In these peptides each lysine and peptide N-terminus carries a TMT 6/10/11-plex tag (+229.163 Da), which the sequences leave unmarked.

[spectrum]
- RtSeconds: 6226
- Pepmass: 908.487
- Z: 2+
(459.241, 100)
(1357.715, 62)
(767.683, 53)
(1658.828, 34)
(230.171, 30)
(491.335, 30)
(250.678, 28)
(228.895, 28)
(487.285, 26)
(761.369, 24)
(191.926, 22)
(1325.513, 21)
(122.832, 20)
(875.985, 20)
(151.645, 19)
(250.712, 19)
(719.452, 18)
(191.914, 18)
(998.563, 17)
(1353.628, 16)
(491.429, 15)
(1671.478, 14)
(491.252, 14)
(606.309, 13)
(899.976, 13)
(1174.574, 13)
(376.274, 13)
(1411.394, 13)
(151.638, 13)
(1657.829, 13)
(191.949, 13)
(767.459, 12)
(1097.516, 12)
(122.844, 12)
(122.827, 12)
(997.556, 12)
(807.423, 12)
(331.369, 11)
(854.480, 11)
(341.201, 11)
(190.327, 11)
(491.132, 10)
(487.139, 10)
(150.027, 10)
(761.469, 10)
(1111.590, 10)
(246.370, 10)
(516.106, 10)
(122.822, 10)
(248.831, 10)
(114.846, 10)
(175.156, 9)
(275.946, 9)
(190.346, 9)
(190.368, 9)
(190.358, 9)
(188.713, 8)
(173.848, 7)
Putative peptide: GGN[Deamidated]FVYNDTELK (35%)
Observed mass: 1814.959 Da
Ions assigned: {"y1": 376.274, "y4": 719.452, "y7": 1111.590, "y9": 1357.715, "b3": 459.241, "b4": 606.309, "b8": 1097.516, "p-NH3^2+": 899.976, "intact tag": 230.171}

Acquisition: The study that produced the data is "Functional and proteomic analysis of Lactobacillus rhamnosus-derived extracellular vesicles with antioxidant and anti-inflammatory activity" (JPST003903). Species: Lacticaseibacillus rhamnosus. Experimental condition: strain: BS-Pro-8 (KCTC 15876BP); material: bacterial vesicles (extracellular vesicles and cell-derived vesicles, pooled); method: TMT 6-plex, nano-LC C18, Orbitrap Exploris 480; tmt channels: extracellular vesicles and cell-derived vesicles. Enzyme used for proteolysis: trypsin. Tandem mass spectra were obtained by HCD.